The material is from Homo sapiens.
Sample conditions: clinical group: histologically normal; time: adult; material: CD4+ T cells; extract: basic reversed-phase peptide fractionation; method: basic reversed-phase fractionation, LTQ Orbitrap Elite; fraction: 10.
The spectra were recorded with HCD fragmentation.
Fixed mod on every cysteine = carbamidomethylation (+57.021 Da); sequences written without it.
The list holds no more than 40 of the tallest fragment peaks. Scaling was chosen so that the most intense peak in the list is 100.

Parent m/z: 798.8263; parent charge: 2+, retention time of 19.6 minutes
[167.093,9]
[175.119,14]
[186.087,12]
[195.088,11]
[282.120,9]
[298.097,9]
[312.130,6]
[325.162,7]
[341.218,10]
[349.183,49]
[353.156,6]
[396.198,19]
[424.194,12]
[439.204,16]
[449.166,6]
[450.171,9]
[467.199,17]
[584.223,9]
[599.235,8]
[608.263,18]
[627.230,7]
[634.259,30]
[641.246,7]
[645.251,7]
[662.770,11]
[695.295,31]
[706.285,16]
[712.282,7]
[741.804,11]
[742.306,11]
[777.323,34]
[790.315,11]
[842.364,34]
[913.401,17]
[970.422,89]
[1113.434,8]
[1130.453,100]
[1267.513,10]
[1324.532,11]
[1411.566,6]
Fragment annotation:
| m/z | ion |
|---|---|
| 167.09 | int(GH-CO) |
| 175.12 | y1 |
| 186.09 | b2 |
| 195.09 | int(GH) |
| 282.12 | int(SGH) |
| 298.10 | int(HC) |
| 312.13 | b4-H2O |
| 349.18 | y3 |
| 353.16 | int(ASGH) |
| 439.20 | a5 |
| 467.20 | b5 |
| 599.24 | a6 |
| 608.26 | y6 |
| 627.23 | b6 |
| 634.26 | y12 2+ |
| 662.77 | y13 2+ |
| 695.30 | y7 |
| 706.29 | y14 2+ |
| 741.80 | y15 2+ |
| 742.31 | y15 2+ M+1 |
| 790.32 | prec-NH3 2+ |
| 842.36 | y8 |
| 913.40 | y9 |
| 970.42 | y10 |
| 1113.43 | y11-NH3 |
| 1130.45 | y11 |
| 1267.51 | y12 |
| 1324.53 | y13 |
| 1411.57 | y14 |
Proposed sequence: (carb)-AASGHCGAFSGSDSSR
Reliability: high
Modifications: carbamylation on the N-terminus; Molecular formula: C61H93N23O26S; Calculated mass: 1595.6383 Da; Precursor error: -0.1 ppm; Intensity explained: 82%; Source protein: Constitutive coactivator of PPAR-gamma-like protein 1 (FAM120A, Q9NZB2); Residues: 914-929; Taxon: Homo sapiens; Residues whose order the peaks leave open: G11-D13